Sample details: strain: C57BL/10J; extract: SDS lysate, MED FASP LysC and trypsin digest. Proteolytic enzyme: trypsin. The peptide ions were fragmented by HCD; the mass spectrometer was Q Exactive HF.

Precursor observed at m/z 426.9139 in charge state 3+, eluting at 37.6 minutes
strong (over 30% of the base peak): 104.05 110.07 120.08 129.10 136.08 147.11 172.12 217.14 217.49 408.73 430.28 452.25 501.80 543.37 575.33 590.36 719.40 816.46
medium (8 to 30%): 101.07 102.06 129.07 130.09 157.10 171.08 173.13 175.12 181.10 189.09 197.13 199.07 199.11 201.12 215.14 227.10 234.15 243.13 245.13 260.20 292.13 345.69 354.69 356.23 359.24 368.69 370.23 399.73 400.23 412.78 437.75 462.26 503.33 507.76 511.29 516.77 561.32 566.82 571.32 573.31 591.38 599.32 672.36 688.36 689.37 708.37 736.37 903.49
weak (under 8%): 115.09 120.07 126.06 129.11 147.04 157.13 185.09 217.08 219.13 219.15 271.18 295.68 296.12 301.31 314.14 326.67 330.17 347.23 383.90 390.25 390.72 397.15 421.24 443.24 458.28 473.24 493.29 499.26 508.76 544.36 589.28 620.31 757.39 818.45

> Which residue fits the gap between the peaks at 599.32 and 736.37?
The gap comes to 137.05. The residue that fits is histidine (H), residue mass 137.06.

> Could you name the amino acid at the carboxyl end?
Arginine (R).

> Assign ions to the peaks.
175.12: y1 +R
359.24: y3 +AL
430.28: y4 +A
543.37: y5 +L
243.13: b2 +EI
599.32: b5 +REA
736.37: b6 +H
368.69: b6++
271.18: y2-NH3
102.06: a1
215.14: a2
571.32: a5
708.37: a6
421.24: precursor-NH3+++
110.07: imm(H)
129.11: imm(R)

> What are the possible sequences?
EIREAHLAALR - near certain

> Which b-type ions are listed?
b2, b5 and b6.

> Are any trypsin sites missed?
After R3; 1 in total.

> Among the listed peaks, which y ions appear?
y1, y3, y4 and y5.